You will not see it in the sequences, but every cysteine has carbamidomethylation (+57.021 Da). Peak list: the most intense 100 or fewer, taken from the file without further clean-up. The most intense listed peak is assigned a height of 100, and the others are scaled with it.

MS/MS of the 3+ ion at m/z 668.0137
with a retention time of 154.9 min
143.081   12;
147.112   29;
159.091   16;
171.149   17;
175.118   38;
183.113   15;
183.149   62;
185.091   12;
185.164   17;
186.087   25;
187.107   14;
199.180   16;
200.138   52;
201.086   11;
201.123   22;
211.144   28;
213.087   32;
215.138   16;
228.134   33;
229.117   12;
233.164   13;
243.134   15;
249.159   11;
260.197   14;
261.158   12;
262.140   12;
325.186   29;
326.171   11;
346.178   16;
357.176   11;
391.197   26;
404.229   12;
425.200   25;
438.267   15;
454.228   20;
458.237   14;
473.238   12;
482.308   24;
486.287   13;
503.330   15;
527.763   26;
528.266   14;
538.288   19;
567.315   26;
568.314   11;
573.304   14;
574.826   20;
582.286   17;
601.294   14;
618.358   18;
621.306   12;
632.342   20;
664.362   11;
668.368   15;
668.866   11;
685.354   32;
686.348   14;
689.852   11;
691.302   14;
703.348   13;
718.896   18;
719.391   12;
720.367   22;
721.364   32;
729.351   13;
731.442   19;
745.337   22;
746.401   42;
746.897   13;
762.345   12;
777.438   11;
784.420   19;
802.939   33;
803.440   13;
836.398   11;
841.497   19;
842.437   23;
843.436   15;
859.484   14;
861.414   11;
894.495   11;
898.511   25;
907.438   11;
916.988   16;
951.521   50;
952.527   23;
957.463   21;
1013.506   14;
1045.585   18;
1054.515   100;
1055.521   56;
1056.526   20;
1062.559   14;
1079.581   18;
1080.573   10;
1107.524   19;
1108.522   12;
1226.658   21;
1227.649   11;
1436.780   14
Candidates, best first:
- NLYVTFPIPDLQQYYK (very strong)
Chemical formula: C97H140N20O26 | Calculated mass: 2001.0248 Da | Precursor mass error: -2.7 ppm | Matched intensity: 31% | Backbone bonds with an ion: 9 of 15 | Protein match: Insulin-degrading enzyme (Ide, Q9JHR7) | Position in protein: 312-327 | Measured neutral mass: 2001.019 Da | Residues the ladder does not order: N1-L2, V4-I8
Labelled peaks: y1 147.11, a2 200.14, b2 228.13, int. IPD 326.17, int. TFP 346.18, int. DLQ 357.18, b3 391.20, int. PDLQ 454.23, y3 473.24, y8²⁺ 527.76, y8²⁺ iso1 528.27, b5-H2O 573.30, int. PDLQQ 582.29, y4 601.29, int. PIPDLQ 664.36, b6-H2O 720.37, b6-NH3 721.36, y5 729.35, y6 842.44, y6 iso1 843.44, y7 957.46, y8 1054.52, y8 iso1 1055.52, y8 iso2 1056.53

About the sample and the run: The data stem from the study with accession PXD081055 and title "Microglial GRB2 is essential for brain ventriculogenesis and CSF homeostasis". The sample derives from Mus musculus. Digestion of the proteins employed trypsin. Instrument used: Q Exactive Plus. Fragmentation used: HCD.